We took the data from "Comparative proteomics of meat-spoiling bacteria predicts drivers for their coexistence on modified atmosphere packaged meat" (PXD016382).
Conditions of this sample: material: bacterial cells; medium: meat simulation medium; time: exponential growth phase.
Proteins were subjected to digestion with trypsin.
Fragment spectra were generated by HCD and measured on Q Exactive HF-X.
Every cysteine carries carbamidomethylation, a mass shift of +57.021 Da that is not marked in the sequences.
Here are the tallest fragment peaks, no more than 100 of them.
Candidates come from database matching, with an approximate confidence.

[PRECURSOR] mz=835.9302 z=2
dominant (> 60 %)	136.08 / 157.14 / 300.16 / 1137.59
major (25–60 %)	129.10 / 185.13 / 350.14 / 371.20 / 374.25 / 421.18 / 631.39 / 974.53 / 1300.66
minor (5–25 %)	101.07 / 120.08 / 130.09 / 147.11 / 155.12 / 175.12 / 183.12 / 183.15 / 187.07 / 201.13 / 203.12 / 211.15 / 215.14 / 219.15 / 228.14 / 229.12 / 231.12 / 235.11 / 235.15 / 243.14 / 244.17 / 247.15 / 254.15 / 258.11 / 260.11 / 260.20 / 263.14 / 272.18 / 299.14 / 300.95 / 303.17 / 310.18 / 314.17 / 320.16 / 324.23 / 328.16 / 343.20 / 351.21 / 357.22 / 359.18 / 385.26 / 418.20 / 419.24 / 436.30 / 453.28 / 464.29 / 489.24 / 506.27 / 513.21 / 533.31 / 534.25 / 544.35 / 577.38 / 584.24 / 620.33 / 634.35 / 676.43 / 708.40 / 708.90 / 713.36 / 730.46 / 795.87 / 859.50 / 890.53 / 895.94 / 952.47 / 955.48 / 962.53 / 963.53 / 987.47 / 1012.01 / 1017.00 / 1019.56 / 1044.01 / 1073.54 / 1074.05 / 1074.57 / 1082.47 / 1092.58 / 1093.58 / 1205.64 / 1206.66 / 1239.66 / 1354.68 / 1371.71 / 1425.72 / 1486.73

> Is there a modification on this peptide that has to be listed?
Negative.

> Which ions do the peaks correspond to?
mz,ion
147.11,y1+
260.20,y2+
374.25,y3+
544.35,y5+
631.39,y6+
730.46,y7+
859.50,y8+
974.53,y9+
1137.59,y10+
1300.66,y11+
1371.71,y12+
1486.73,y13+
185.13,b2+
300.16,b3+
371.20,b4+
129.10,y1-H2O+
130.09,y1-NH3+
357.22,y3-NH3+
1354.68,y12-NH3+
157.14,a2+
343.20,a4+
187.07,int. DA
201.13,int. ID-CO
228.14,int. LN
229.12,int. ID
235.11,int. AY
350.14,int. DAY
513.21,int. DAYY
136.08,imm(Y)

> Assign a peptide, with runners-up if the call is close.
AIDAYYDEVSGLNLK
Posterior probability: 0.99

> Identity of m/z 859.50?
Ion: y8+. m/z: 859.50. Corresponds to the last 8 residues (EVSGLNLK), charge 1+.

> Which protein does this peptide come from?
DNA repair protein RecO (recO, A0A1D2LHL8, Brochothrix thermosphacta), residues 220 to 234.

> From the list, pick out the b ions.
b2, b3 and b4.